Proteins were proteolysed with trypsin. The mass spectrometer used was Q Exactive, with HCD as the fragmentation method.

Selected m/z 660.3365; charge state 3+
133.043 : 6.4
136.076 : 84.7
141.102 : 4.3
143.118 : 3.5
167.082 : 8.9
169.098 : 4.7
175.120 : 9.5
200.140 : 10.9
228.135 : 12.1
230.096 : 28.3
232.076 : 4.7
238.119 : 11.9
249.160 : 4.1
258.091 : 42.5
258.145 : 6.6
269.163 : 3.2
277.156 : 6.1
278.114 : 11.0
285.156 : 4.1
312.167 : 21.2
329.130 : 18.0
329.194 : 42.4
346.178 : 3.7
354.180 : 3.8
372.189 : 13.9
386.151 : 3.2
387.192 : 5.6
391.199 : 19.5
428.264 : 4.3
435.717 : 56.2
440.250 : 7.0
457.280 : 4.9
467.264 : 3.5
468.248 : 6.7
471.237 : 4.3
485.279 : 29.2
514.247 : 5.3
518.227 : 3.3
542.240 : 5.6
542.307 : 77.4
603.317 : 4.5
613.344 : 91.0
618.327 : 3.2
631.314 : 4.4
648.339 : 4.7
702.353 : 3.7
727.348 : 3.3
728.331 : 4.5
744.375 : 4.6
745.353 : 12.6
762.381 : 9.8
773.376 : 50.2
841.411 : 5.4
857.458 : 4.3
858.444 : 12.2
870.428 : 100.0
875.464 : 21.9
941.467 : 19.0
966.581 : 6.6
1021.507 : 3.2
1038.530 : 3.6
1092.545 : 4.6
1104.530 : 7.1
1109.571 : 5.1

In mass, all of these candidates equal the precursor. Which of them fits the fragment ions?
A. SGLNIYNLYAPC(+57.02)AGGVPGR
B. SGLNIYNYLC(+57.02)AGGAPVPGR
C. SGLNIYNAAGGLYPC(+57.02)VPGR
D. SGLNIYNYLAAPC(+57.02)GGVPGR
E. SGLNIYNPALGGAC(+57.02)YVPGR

A, namely SGLNIYNLYAPC(+57.02)AGGVPGR. The b and y ion matches total 20 for A, 11 for B, 8 for C, 15 for D and 8 for E.

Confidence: confident
Peak labels: y9 = 870.428, y7 = 613.344, imm(Y) = 136.076, y6 = 542.307, y9++ = 435.717, y8 = 773.376, internal-PC(+57.02) = 258.091, y3 = 329.194, b5 = 485.279, internal-PC(+57.02)-CO = 230.096, b8 = 875.464, y3-NH3 = 312.167, internal-NIY = 391.199, y10 = 941.467, internal-APC(+57.02) = 329.130, b4 = 372.189, b7-NH3 = 745.353, b8-NH3 = 858.444, internal-LN = 228.135, internal-YN = 278.114, internal-LN-CO = 200.140, b7 = 762.381, y1 = 175.120, y11 = 1104.530, b5-NH3 = 468.248, b3 = 258.145, imm(C(cam)) = 133.043, internal-IY = 277.156, y8++ = 387.192, internal-PC(+57.02)AGGV = 542.240, b10 = 1109.571, a5 = 457.280, internal-AP = 169.098, b6 = 648.339, internal-C(+57.02)A = 232.076, b10-NH3 = 1092.545, b7-H2O = 744.375, b6-NH3 = 631.314, internal-AP-CO = 141.102, y10++ = 471.237, y4 = 428.264, b8-H2O = 857.458, internal-GLN = 285.156, internal-IY-CO = 249.160, b4-H2O = 354.180, b9 = 1038.530, b5-H2O = 467.264, b9-NH3 = 1021.507, internal-PC(+57.02)AG = 386.151